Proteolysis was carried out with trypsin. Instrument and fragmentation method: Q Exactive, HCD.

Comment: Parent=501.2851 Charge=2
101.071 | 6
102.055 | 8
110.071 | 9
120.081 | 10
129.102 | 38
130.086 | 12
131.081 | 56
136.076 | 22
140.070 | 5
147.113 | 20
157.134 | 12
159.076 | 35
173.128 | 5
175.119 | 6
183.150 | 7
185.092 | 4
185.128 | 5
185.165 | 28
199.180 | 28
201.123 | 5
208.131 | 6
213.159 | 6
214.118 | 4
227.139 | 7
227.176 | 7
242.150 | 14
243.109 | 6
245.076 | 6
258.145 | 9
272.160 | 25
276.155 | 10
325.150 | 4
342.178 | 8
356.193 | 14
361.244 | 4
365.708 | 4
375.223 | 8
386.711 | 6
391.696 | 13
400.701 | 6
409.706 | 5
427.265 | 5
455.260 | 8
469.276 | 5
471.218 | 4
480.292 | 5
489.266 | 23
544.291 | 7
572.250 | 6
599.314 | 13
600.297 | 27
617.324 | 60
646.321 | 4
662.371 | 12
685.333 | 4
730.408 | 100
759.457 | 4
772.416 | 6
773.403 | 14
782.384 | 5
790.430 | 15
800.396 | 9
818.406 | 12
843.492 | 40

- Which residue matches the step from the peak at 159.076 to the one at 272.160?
  The match is leucine or isoleucine (L/I): gap 113.084, residue mass 113.084.

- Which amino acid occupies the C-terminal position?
  That is lysine (K).

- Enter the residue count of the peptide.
  Length: 9 residues.

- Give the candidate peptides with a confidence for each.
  {"SAIIQNVEK": "near certain, 99%"}

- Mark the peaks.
  730.41 y6 | 617.32 y5 | 131.08 a2 | 843.49 y7 | 129.10 y1-H2O | 159.08 b2 | 199.18 internal-II-CO | 600.30 y5-NH3 | 272.16 b3 | 489.27 y4 | 147.11 y1 | 356.19 internal-IQN | 242.15 internal-IQ | 599.31 y5-H2O | 130.09 y1-NH3 | 157.13 internal-AI-CO | 276.16 y2 | 258.15 y2-H2O | 455.26 internal-IQNV | 102.06 imm. E | 375.22 y3 | 342.18 internal-QNV | 227.18 internal-II | 243.11 internal-QN | 101.07 imm. Q | 185.13 internal-AI | 469.28 internal-IIQN | 365.71 y6++ | 471.22 internal-QNVE | 214.12 internal-NV

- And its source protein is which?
  1-phosphatidylinositol 4,5-bisphosphate phosphodiesterase gamma-1 (PLCG1, P19174), residues 815 to 823.

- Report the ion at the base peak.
  The signal at m/z 730.408 is annotated y6: the last 6 residues (IQNVEK), charge 1+.